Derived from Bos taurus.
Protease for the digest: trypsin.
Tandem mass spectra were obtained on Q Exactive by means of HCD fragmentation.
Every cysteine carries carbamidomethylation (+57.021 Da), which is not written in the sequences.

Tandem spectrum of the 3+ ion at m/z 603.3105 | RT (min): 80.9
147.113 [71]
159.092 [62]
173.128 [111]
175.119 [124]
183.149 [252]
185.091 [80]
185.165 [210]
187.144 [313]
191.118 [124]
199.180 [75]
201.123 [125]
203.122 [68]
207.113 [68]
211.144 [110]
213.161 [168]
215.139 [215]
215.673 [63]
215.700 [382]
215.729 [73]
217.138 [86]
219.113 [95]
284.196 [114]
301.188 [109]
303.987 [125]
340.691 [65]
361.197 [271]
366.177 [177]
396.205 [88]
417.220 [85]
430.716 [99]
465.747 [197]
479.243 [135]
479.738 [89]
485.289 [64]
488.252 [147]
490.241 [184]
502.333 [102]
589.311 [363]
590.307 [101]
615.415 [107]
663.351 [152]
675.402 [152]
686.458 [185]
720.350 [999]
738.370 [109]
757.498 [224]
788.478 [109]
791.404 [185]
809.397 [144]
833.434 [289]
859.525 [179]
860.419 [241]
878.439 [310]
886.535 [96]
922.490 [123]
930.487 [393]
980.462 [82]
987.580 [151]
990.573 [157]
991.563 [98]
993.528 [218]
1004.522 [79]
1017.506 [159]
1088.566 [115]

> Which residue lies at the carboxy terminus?
Arginine, written R.

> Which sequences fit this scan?
VEHPSLQSPIMVEWR
Confidence in the match: 99%

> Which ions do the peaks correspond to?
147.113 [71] ?
159.092 [62] W immonium
173.128 [111] ?
175.119 [124] y1
183.149 [252] internal PI-CO
185.091 [80] internal PS
185.165 [210] ?
187.144 [313] ?
191.118 [124] ?
199.180 [75] ?
201.123 [125] a2
203.122 [68] ?
207.113 [68] ?
211.144 [110] internal PI
213.161 [168] ?
215.139 [215] ?
215.673 [63] ?
215.700 [382] ?
215.729 [73] ?
217.138 [86] ?
219.113 [95] ?
284.196 [114] ?
301.188 [109] ?
303.987 [125] ?
340.691 [65] ?
361.197 [271] y2
366.177 [177] b3
396.205 [88] b7++
417.220 [85] y6++
430.716 [99] b8-H2O++
465.747 [197] y7++
479.243 [135] b9-H2O++
479.738 [89] b9-NH3++
485.289 [64] ?
488.252 [147] b9++
490.241 [184] y3
502.333 [102] ?
589.311 [363] y4
590.307 [101] ?
615.415 [107] ?
663.351 [152] b6
675.402 [152] ?
686.458 [185] ?
720.350 [999] y5
738.370 [109] ?
757.498 [224] ?
788.478 [109] ?
791.404 [185] b7
809.397 [144] ?
833.434 [289] y6
859.525 [179] ?
860.419 [241] b8-H2O
878.439 [310] b8
886.535 [96] ?
922.490 [123] ?
930.487 [393] y7
980.462 [82] ?
987.580 [151] ?
990.573 [157] ?
991.563 [98] ?
993.528 [218] ?
1004.522 [79] ?
1017.506 [159] y8
1088.566 [115] b10
Likely co-fragmented peptide: FATEAAITILR (2+), giving b2 = 219.113 | y4 = 502.333 | y5 = 615.415 | y6 = 686.458 | y7 = 757.498 | y8 = 886.535 | y9 = 987.580